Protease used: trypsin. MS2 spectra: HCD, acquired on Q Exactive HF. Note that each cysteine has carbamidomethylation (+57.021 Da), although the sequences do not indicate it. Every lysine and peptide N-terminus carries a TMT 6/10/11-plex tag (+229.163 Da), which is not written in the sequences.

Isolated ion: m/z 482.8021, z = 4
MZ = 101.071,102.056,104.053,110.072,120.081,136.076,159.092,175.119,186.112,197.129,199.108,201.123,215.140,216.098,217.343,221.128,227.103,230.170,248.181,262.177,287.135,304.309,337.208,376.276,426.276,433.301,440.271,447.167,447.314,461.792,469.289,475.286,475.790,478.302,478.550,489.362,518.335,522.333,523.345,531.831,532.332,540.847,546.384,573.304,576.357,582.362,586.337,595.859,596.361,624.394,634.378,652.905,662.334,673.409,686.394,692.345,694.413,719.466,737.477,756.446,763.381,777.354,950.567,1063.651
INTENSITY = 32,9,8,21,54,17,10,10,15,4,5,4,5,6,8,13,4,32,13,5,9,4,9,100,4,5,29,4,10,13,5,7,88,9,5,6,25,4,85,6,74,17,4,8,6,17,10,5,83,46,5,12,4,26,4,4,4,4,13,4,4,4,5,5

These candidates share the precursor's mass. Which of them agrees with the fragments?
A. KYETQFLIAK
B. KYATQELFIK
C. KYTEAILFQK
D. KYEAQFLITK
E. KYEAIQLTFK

The peptide is KYEAIQLTFK (E). How many b and y ions match? 3 for A, 3 for B, 2 for C, 4 for D and 12 for E.

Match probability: 99%
Fragment matches: {"y1": 376.276, "y2": 523.345, "y2^2": 262.177, "y3": 624.394, "y4": 737.477, "b3^2": 440.271, "b4": 950.567, "b4^2": 475.790, "b5": 1063.651, "b5^2": 532.332, "b6^2": 596.361, "b7^2": 652.905, "y4-H2O": 719.466, "parent-H2O^4": 478.302, "LT-H2O internal": 197.129, "LT internal": 215.140, "imm. Q": 101.071, "imm. E": 102.056, "imm. F": 120.081, "imm. Y": 136.076, "cleaved tag": 230.170, "parent-H2O^4 iso1": 478.550}